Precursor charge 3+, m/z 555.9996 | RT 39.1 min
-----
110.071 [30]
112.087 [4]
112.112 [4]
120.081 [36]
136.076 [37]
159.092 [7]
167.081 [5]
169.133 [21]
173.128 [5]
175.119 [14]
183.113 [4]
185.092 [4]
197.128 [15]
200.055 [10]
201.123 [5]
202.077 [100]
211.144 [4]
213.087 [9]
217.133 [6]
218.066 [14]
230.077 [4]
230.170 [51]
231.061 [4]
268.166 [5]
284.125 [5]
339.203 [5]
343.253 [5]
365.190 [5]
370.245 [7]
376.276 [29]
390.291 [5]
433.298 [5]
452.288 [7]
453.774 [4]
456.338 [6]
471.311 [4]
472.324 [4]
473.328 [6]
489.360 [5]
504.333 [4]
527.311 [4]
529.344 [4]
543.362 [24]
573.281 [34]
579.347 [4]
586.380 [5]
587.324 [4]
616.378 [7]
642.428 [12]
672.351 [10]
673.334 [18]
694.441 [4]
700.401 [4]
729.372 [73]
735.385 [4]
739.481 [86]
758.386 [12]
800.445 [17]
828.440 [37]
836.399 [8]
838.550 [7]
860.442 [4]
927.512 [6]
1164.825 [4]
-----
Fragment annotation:
  175.119 y1
  472.324 y4
  543.362 y5
  642.428 y6
  739.481 y7
  370.245 y7++
  838.550 y8
  573.281 b3
  672.351 b4
  729.372 b5
  828.440 b6
  927.512 b7
  800.445 a6
  268.166 int. PVA
  339.203 int. PVAA
  452.288 int. PVAAL
  112.087 R-NH3 immonium
  230.170 intact tag
Best candidate: [TMT6plex]-NNDVGVVPVAALIR
Estimated confidence: strong, 90%
Next best: [TMT6plex]-NNDVGVVPVAALLR - very weak, 10%
The sequence fits with Ile and with Leu.
Mods: a TMT 6/10/11-plex tag on the N-terminus
Molecular formula: C71[13C]4H129N20[15N]O21
Monoisotopic mass: 1664.9776 Da
Explained intensity: 45%
Cleavages seen: 9 of 13
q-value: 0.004

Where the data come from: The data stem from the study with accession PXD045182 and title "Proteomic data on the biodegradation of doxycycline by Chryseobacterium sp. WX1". The analysed material came from Chryseobacterium sp. P567. The sample: strain: WX1; material: cells; time: 24 h; medium: doxycycline degradation medium. Peptides were generated by digestion with trypsin. MS2 spectra: HCD, acquired on Orbitrap Exploris 480.